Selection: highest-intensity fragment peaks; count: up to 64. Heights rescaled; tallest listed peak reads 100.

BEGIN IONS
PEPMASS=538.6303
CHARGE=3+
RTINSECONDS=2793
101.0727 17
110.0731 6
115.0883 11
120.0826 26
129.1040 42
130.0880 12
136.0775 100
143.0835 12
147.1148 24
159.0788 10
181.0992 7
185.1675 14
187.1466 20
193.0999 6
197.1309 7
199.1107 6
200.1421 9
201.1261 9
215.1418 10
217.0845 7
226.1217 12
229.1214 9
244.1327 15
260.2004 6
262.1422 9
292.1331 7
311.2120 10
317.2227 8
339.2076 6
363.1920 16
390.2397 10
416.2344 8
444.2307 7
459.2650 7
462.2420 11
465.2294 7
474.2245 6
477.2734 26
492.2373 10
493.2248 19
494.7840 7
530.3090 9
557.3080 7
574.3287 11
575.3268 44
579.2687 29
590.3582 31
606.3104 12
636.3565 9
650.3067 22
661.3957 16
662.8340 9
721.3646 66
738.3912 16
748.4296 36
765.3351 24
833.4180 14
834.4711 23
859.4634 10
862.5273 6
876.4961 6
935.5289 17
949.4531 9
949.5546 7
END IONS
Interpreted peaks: imm. Q at 101.0727; imm. F at 120.0826; y1-18 at 129.1040; y1-17 at 130.0880; imm. Y at 136.0775; y1 at 147.1148; int SA at 159.0788; b2 at 200.1421; int LS at 201.1261; int DI at 229.1214; int YQ at 292.1331; y4 at 390.2397; b4-18 at 444.2307; y5-18 at 459.2650; b4 at 462.2420; y5 at 477.2734; b5 at 575.3268; y6 at 590.3582; y7 at 661.3957; b6-17 at 721.3646; b6 at 738.3912; y8 at 748.4296; y9-17 at 859.4634; y9 at 876.4961
Top hit: KAFDIYQSALSSGVK [99%]
Share of listed intensity explained: 55%
Backbone bonds with an ion: 10 of 14
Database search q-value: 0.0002
Protein: Glucosamine-6-phosphate deaminase (nagB, A0A9Q3SZ62)
Position in protein: 15-29
Species: Leuconostoc gasicomitatum
Neutral mass: 1612.869 Da
Looks chimeric with: AATLFQEGLK, charge 2, m/z 539.31; its peaks: b2 at 143.0835; b3 at 244.1327; y2 at 260.2004; y3 at 317.2227; y5 at 574.3287; y8 at 935.5289

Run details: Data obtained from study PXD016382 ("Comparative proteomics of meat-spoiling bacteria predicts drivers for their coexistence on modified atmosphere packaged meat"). The sample: material: bacterial cells; medium: meat simulation medium; time: exponential growth phase. Protein digestion was performed with trypsin. Fragmentation by HCD; spectra measured on Q Exactive HF-X.